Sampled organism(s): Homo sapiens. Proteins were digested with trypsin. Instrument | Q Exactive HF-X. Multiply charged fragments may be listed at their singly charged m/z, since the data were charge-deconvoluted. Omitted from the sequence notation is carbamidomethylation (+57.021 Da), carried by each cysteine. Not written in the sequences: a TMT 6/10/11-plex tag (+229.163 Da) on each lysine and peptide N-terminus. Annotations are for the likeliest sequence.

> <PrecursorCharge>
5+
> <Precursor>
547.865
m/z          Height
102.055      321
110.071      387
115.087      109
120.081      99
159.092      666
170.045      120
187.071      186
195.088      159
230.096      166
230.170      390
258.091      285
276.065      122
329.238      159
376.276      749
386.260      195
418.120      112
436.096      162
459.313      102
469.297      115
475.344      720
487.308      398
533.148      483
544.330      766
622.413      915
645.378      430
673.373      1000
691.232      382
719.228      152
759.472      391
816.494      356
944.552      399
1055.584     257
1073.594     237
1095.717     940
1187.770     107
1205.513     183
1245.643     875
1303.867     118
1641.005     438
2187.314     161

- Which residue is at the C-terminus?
  K = lysine.

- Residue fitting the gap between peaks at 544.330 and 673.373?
  The two peaks differ by 129.043; this matches glutamate (E), residue mass 129.043.

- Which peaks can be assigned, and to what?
  * 376.276 = y1 +K
* 475.344 = y2 +V
* 622.413 = y3 +F
* 759.472 = y4 +H
* 816.494 = y5 +G
* 944.552 = y7 +GA
* 1073.594 = y8 +E
* 1245.643 = y10 +GD
* 329.238 = b1 +V
* 386.260 = b2 +G
* 487.308 = b3 +T
* 544.330 = b4 +G
* 673.373 = b5 +E
* 1205.513 = b9
* 1055.584 = y8-H2O
* 469.297 = b3-H2O
* 459.313 = a3
* 645.378 = a5
* 187.071 = int GE
* 195.088 = int GH
* 230.096 = int PC-CO
* 258.091 = int PC
* 276.065 = int CD
* 418.120 = int PCC
* 436.096 = int CCD
* 533.148 = int PCCD
* 719.228 = int PCCDW
* 102.055 = imm. E
* 110.071 = imm. H
* 120.081 = imm. F
* 159.092 = imm. W
* 230.170 = cleaved tag

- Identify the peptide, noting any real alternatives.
  * VGTGEPCCDWVGDEGAGHFVK (0.99)

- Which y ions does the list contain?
  y1, y2, y3, y4, y5, y7, y8 and y10.